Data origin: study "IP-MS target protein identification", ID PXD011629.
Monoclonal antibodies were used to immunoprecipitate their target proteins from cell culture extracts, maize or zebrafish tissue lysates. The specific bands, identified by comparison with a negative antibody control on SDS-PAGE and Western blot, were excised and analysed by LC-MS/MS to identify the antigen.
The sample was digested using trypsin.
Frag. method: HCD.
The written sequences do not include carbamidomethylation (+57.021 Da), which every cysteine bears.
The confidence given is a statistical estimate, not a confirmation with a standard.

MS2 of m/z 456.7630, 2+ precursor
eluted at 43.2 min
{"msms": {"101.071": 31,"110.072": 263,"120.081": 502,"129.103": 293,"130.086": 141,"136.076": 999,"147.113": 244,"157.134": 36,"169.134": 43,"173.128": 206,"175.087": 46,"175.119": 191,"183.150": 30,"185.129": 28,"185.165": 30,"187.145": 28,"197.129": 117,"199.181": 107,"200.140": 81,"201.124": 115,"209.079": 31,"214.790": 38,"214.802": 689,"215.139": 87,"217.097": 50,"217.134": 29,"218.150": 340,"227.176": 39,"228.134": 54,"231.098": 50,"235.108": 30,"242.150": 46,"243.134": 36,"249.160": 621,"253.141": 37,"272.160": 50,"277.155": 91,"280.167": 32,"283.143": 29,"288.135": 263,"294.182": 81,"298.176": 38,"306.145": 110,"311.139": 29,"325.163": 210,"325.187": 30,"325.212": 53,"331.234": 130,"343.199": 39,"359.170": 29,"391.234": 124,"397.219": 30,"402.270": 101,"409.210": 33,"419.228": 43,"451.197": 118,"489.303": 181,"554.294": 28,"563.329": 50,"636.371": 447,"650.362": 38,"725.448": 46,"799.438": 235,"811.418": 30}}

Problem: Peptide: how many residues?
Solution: 8 residues long.

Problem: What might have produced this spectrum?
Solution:
  IYFSAIAK (99%)

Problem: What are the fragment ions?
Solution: imm F 120.081, y1-H2O 129.103, y1-NH3 130.086, imm Y 136.076, y1 147.113, int AI-CO 157.134, int AI 185.129, y2-H2O 200.140, y2-NH3 201.124, int FS-H2O 217.097, y2 218.150, int FS 235.108, a2 249.160, int SAI 272.160, b2 277.155, int YF-CO 283.143, int FSA-H2O 288.135, int FSA 306.145, int YF 311.139, y3 331.234, int SAIA 343.199, y4 402.270, int FSAI 419.228, y5 489.303, y6 636.371, y7 799.438

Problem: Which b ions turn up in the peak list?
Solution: b2.

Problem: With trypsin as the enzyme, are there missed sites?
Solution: The peptide contains none.